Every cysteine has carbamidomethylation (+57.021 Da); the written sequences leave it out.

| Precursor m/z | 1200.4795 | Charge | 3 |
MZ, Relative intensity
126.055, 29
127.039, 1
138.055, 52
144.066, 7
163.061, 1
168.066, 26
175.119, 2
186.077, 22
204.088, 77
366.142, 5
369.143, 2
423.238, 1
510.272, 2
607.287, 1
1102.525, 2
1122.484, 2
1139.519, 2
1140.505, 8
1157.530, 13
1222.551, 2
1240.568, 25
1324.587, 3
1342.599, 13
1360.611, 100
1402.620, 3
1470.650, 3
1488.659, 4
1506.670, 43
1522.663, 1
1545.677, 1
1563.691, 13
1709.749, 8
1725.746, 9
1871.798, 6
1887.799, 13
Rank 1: EEQFNSTFR, glycosylated (about 2442 Da of glycan, composition uncertain) (prob. 90%)
Assigned peaks: 138.055 is oxonium HexNAc fragment; 144.066 is oxonium HexNAc fragment; 168.066 is oxonium HexNAc-2H2O; 175.119 is y1; 186.077 is oxonium HexNAc-H2O; 204.088 is oxonium HexNAc; 366.142 is oxonium HexHexNAc; 369.143 is b3-H2O; 423.238 is y3; 510.272 is y4; 607.287 is y5-NH3; 1157.530 is Y0; 1360.611 is Y1; 1506.670 is Y1+Fuc; 1563.691 is Y2; 1709.749 is Y2+Fuc; 1725.746 is Y3; 1887.799 is Y4

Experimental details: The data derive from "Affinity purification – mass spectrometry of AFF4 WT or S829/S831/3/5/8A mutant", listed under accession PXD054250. The specimen is from Homo sapiens. Digestion protease: trypsin. The mass spectrometer was Orbitrap Fusion Lumos. Multiply charged fragments may be listed at their singly charged m/z, since the data were charge-deconvoluted.